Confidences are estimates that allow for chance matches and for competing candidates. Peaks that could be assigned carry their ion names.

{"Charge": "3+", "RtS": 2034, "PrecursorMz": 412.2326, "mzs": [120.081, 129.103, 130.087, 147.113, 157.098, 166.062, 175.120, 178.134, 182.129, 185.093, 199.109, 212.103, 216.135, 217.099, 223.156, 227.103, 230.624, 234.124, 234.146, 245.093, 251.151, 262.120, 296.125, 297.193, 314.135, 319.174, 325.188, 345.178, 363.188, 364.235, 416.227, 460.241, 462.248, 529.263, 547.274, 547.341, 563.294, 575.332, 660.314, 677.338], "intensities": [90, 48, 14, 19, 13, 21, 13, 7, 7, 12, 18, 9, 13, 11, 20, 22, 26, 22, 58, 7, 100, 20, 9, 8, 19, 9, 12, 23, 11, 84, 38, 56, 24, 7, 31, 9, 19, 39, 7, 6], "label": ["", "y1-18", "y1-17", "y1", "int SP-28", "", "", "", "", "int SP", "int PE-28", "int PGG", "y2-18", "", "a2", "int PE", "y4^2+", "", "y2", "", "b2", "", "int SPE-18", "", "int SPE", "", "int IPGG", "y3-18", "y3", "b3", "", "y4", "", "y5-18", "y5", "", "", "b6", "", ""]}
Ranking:
1. IHIPGGLSPESK, 0.99
Modified residues: none
Calculated mass: 1233.6717 Da
Explained intensity: 68%
Protein: Selenocysteine-specific elongation factor (EEFSEC, P57772)
Residues: 530-541
Measured neutral mass: 1233.676 Da
Residues the ladder does not order: I1-H2, P4-G6

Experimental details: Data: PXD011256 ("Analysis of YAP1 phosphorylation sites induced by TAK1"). Material from Homo sapiens was analysed. Cleavage enzyme: trypsin. The peptide ions were fragmented by HCD; the mass spectrometer was LTQ Orbitrap Elite.